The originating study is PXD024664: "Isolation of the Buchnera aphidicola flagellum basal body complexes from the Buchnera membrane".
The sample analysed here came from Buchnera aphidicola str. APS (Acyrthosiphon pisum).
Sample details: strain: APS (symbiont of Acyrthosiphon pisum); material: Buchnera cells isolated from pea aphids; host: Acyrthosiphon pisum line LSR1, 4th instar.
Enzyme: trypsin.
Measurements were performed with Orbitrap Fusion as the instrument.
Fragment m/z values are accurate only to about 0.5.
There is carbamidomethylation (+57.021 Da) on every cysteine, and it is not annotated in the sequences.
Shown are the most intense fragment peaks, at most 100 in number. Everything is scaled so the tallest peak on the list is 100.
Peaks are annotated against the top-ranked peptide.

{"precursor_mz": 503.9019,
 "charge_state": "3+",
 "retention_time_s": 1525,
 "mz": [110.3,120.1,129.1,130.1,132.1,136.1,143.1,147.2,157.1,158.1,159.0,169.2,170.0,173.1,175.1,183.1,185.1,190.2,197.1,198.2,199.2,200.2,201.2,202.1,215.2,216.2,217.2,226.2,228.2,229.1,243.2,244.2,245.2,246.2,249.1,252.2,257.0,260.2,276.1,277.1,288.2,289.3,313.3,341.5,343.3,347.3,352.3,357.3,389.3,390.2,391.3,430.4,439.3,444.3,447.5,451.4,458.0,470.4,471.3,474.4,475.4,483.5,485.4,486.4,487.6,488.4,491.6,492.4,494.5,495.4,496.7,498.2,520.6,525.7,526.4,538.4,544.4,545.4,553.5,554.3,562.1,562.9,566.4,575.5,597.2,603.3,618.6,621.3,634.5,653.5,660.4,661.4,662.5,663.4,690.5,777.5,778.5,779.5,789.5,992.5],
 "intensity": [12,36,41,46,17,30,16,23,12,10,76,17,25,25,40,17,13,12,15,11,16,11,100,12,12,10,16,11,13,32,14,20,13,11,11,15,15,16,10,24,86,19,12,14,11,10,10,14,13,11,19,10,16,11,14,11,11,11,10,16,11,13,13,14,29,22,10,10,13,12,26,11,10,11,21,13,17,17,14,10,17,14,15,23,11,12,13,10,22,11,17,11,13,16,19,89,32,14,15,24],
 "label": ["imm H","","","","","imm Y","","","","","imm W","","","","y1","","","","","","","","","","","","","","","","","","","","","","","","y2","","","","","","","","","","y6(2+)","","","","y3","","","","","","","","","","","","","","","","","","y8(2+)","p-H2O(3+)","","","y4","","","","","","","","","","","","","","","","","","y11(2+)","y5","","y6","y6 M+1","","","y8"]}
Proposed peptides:
1. WSLMSQNHSYTR	secure
Calculated monoisotopic mass: 1508.6830 Da; Mass error: +0.5 ppm; Explained intensity: 23%; Bond coverage: 8 of 11; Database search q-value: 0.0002; Observed mass: 1508.684 Da